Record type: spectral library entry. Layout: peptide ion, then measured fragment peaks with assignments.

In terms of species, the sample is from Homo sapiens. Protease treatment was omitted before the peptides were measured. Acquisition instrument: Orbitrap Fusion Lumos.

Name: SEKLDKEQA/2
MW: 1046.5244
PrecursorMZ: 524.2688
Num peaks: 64
101.071 1 imm. Q
110.072 1
116.071 2
122.081 1
129.103 28
174.113 4
178.154 3
185.092 2
187.108 1
189.087 6 a2
200.103 2 y2-H2O
200.140 1
201.087 4 y2-NH3
207.134 1
213.124 2
217.083 4 b2
218.114 3 y2
226.156 3
240.099 2
240.135 2
241.082 2
310.177 5
345.178 1 b3
346.209 2
369.142 2
406.712 2 b7-H2O++
418.226 2
457.240 1 y4-H2O
458.262 4 b4
475.252 2 y4
475.757 3
476.220 1
486.257 2 EKLD internal
496.325 1
506.959 1
514.756 2
532.311 1
573.290 3 b5
590.280 8 y5
614.316 2
638.328 2
686.339 1 y6-NH3
701.385 2 b6
702.280 1
703.365 15 y6
738.303 4
760.421 1
766.423 6
801.368 1
811.398 1
812.417 4 b7-H2O
814.434 7 y7-NH3
830.365 2
830.428 3 b7
831.460 35 y7
847.392 3
847.454 5
874.338 5
923.449 3
941.461 3 b8-NH3
958.487 9 b8
976.497 5
1029.509 10
1047.534 100 parent
P(correct): 99%

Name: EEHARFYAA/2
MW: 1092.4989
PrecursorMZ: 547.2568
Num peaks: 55
110.072 11 imm. H
116.071 4
129.103 4
136.076 2 imm. Y
161.093 2 y2
178.152 1
199.108 1
217.119 8
231.098 2 a2
239.115 4
321.656 2
336.168 4
354.178 2
378.142 2 b3-H2O
396.153 2 b3
417.193 2
425.723 16
431.207 1
439.720 51
467.241 16 RFY internal
468.231 14
476.246 14
481.239 5
481.731 3
490.244 75
499.249 6
517.179 1
525.763 3
529.766 1
530.258 4
538.253 9 parent-H2O++
538.771 100
623.291 2 b5
627.327 3 y5
642.305 10
675.337 1
698.365 9 y6
713.379 12
724.348 3
741.374 47
746.380 2
752.350 6 b6-H2O
770.361 5 b6
835.423 24 y7
850.438 3
878.433 18
887.418 13
905.430 6 a7
915.414 11 b7-H2O
933.424 10 b7
964.465 2 y8
979.481 3
986.451 10 b8-H2O
1004.463 10 b8
1057.485 2
P(correct): 99%

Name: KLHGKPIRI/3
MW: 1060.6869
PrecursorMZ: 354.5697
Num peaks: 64
110.072 16 imm. H
120.081 6
122.082 2
129.103 50
166.062 4
166.087 4
175.120 2
183.150 3
186.124 7 GK internal
195.088 9 HG internal
197.166 4
200.140 2
223.083 2
223.156 5 LH-CO internal
228.172 2
234.125 5
251.151 19 LH internal
271.178 3 y2-NH3
279.146 2
288.204 8 y2
294.182 6
305.173 2
308.173 4 LHG internal
315.167 3
323.184 9 HGK internal
334.225 2
336.168 10
343.199 1
350.220 2
361.236 2 b3-H2O
362.220 5 b3-NH3
367.247 3 PIR internal
371.194 2
379.247 2 b3
385.257 29
401.231 4
401.289 17 y3
411.264 2
418.258 2 b4-H2O
419.242 2 b4-NH3
436.268 8 b4
481.315 5 y4-NH3
498.342 100 y4
508.278 5
513.353 1
547.337 15 b5-NH3
560.343 2
564.363 4 b5
570.374 8
619.346 3
626.437 6 y5
636.374 6
666.432 2 y6-NH3
683.459 35 y6
707.434 19
785.482 5
803.491 3 y7-NH3
820.518 45 y7
830.502 3
898.565 8
931.586 8
933.602 11 y8
943.586 2
1044.671 5
P(correct): 99%

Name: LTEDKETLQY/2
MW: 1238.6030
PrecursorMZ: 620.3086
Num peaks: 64
129.103 15
136.076 21 imm. Y
142.123 9
165.055 13
169.134 6
178.152 16
182.082 42 y1
187.145 55 a2
197.129 13 b2-H2O
201.135 16
215.140 44 b2
231.098 5 TE internal
242.151 7 LQ internal
247.108 8
292.130 36 y2-H2O
293.114 36 y2-NH3
310.141 20 y2
326.172 9 b3-H2O
346.125 5 TED internal
459.210 5 b4
484.205 5
569.294 5 b5-H2O
585.254 8
587.305 14 b5
603.264 14
680.328 8
698.338 23 b6-H2O
704.313 8
715.365 11
716.349 31 b6
733.375 8
781.412 8 y6
789.402 10 a7
799.386 35 b7-H2O
809.370 7
817.397 78 b7
824.396 12
826.397 10
827.382 9
844.407 39
879.412 9 y7-NH3
894.461 7
896.440 23 y7
902.485 23 a8
910.420 12
912.471 44 b8-H2O
927.443 6
928.432 9
930.481 100 b8
945.455 44
947.508 18
990.446 6
1007.472 7 y8-H2O
1008.456 30 y8-NH3
1023.509 11
1025.482 85 y8
1040.529 13 b9-H2O
1055.478 6
1058.539 47 b9
1109.503 24 y9-NH3
1126.529 49 y9
1136.513 6
1221.598 7
1239.615 20 parent
P(correct): 99%